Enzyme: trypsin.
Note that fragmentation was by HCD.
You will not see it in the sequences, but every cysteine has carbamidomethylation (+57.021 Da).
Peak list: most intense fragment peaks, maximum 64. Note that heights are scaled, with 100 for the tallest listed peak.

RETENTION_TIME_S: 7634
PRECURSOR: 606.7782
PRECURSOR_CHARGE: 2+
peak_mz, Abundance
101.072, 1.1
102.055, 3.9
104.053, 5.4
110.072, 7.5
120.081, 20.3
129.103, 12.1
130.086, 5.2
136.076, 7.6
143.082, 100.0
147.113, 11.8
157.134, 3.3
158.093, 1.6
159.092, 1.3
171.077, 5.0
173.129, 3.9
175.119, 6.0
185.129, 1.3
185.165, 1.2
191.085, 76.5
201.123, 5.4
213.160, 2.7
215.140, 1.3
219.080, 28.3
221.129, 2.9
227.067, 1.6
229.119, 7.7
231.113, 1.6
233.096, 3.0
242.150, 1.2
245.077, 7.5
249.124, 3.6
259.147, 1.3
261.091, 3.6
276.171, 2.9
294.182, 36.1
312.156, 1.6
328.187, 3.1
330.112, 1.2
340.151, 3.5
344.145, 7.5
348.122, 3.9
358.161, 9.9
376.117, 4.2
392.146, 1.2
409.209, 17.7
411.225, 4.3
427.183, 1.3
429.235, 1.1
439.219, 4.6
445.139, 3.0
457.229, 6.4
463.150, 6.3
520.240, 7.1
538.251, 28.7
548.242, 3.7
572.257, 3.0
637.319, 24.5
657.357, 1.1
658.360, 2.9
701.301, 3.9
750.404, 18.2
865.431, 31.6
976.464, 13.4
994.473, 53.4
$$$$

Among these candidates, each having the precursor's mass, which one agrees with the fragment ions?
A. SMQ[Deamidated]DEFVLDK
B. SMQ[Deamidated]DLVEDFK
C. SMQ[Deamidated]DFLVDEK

Choice B, SMQ[Deamidated]DLVEDFK.

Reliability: very strong, 99%
What each peak is: 102.055: immonium E, 104.053: immonium M, 120.081: immonium F, 129.103: y1-H2O, 130.086: y1-NH3, 147.113: y1, 185.165: int(LV-CO), 191.085: a2, 201.123: int(DL-CO), 213.160: int(LV), 219.080: b2, 229.119: int(DL), 233.096: int(MQ[Deamidated]-CO), 245.077: int(Q[Deamidated]D), 261.091: int(MQ[Deamidated]), 276.171: y2-H2O, 294.182: y2, 328.187: int(DLV), 330.112: b3-H2O, 344.145: int(VED), 348.122: b3, 358.161: int(Q[Deamidated]DL), 376.117: int(MQ[Deamidated]D), 392.146: int(EDF), 409.209: y3, 445.139: b4-H2O, 457.229: int(Q[Deamidated]DLV), 463.150: b4, 520.240: y4-H2O, 538.251: y4, 637.319: y5, 750.404: y6, 865.431: y7, 976.464: y8-H2O, 994.473: y8